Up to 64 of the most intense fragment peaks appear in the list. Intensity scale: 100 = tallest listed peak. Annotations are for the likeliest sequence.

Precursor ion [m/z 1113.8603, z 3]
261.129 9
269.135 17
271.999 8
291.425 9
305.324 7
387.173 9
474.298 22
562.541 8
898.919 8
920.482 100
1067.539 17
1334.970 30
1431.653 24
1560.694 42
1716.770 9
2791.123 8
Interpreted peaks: 474.298 -> y4, 920.482 -> y8, 1067.539 -> y9 +F, 1431.653 -> y12 +GC[+57.0215]F, 1560.694 -> y13 +E, 1716.770 -> y15 +GV
What it could be:
- LM[+15.9949]GSLAASSFVGKDENGVEGC[+57.0215]FFPFSDLSVR (0.60)
Precursor neutral mass: 3338.559 Da

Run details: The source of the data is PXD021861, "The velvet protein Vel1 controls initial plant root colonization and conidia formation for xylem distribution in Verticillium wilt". This one is from Verticillium dahliae JR2. Sample conditions: strain: JR2; material: mycelium; medium: potato dextrose medium; time: 72 h growth; extract: GFP-Trap affinity pull-down. The proteins underwent trypsin digestion. Measurements were performed with Q Exactive HF as the instrument. Fragment peaks have been charge-reduced to 1+ wherever their charge could be determined.